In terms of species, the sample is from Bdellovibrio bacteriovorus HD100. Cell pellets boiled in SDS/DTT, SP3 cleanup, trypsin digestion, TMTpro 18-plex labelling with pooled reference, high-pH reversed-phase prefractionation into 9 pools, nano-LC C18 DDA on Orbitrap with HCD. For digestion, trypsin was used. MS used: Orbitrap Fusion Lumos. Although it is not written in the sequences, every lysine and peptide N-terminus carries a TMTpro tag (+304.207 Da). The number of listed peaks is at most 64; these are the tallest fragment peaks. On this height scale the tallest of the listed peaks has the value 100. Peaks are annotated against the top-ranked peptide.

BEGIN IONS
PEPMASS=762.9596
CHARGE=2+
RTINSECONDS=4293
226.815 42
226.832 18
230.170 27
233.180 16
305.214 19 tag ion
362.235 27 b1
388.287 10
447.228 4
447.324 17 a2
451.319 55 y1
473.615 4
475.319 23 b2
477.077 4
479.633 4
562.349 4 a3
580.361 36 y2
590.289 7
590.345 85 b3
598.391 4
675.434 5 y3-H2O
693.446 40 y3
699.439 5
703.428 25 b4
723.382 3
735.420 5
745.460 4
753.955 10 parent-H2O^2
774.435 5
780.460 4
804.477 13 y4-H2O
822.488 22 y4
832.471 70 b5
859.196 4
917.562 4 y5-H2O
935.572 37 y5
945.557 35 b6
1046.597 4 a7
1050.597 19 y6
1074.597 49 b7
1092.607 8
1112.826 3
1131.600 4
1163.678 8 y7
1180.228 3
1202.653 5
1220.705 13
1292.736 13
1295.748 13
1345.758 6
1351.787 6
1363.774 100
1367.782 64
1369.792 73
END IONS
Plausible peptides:
1. GIDLELEK (prob. 99%)
Modifications: only the fixed ones
Calculated monoisotopic mass: 1523.9056 Da
Precursor error: -0.6 ppm
Explained intensity: 56%
Cleavages seen: 7 of 7
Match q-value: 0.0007
Protein: ABC transporter, ATP-binding protein (lolD2, Q6MIJ0)
Taxon: Bdellovibrio bacteriovorus
Neutral mass: 1523.905 Da
Order taken from the database: none